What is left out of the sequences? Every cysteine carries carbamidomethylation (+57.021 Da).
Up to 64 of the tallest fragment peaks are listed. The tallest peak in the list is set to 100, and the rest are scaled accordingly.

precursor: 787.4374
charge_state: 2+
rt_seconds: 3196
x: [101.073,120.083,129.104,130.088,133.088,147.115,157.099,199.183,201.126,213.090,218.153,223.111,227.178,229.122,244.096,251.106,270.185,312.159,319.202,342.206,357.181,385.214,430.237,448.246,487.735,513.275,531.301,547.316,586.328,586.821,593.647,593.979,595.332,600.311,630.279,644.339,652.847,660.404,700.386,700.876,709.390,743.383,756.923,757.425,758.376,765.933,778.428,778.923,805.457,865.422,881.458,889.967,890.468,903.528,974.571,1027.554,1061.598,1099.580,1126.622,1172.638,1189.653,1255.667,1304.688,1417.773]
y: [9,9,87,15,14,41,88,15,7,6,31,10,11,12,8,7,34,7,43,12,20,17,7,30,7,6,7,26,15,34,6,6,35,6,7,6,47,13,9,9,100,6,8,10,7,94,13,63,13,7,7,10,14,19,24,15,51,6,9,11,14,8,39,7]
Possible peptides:
#1 (+43.01)-ILDQSADKIVETAK: probable, 85%
Calculated monoisotopic mass: 1572.8359 Da
Matched intensity: 78%
Cleavages seen: 12 of 13
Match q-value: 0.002
Measured neutral mass: 1572.860 Da
Stretches of unproven order: D7-K8
Labelled peaks:
101.07 Q immonium
129.10 a1
130.09 y1-NH3
147.12 y1
157.10 b1
201.13 y2-NH3
218.15 y2
229.12 internal-LD
244.10 internal-DQ
270.19 b2
319.20 y3
342.21 internal-IVE
357.18 internal-LDQ
385.21 b3
430.24 y4-H2O
448.25 y4
513.28 b4
531.30 y10++
547.32 y5
586.33 y11-H2O++
586.82 y11-NH3++
595.33 y11++
600.31 b5
644.34 y12-NH3++
652.85 y12++
660.40 y6
700.39 y13-H2O++
700.88 y13-NH3++
709.39 y13++
778.43 precursor-H2O++
778.92 precursor-NH3++
903.53 y8
974.57 y9
1027.55 b9
1061.60 y10
1126.62 b10
1172.64 y11-NH3
1189.65 y11
1255.67 b11
1304.69 y12
1417.77 y13

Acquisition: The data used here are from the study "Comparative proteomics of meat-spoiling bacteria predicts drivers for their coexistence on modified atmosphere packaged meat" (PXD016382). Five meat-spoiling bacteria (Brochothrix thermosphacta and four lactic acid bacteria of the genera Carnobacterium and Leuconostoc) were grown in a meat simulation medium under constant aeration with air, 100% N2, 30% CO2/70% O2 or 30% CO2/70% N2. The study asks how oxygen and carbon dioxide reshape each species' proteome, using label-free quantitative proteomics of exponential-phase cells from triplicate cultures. Conditions of this sample: material: bacterial cells; medium: meat simulation medium; time: exponential growth phase. Digestion: trypsin. Fragmentation by HCD; spectra measured on Q Exactive HF-X.